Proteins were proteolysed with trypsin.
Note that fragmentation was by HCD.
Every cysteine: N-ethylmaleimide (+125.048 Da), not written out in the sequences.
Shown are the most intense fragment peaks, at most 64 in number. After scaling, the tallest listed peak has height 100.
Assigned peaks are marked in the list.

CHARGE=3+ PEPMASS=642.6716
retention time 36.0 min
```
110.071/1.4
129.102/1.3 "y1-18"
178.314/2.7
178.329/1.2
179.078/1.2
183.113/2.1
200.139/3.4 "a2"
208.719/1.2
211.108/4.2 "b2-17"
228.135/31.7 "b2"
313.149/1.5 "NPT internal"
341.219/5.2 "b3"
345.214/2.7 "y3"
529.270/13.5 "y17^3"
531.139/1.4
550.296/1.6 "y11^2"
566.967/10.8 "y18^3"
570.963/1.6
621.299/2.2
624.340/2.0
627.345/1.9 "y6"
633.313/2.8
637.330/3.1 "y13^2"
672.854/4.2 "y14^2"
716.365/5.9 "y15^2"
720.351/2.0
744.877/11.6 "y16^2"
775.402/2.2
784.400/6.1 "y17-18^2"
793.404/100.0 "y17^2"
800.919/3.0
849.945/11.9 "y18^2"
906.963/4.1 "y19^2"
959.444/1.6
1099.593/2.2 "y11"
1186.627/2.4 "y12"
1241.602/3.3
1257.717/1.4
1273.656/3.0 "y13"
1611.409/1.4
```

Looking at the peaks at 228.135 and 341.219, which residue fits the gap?
Subtraction gives 113.084, which matches the residue mass of leucine or isoleucine (L/I) (113.084).

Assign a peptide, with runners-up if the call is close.
INLPGSASSSSAARPANPTK (99%)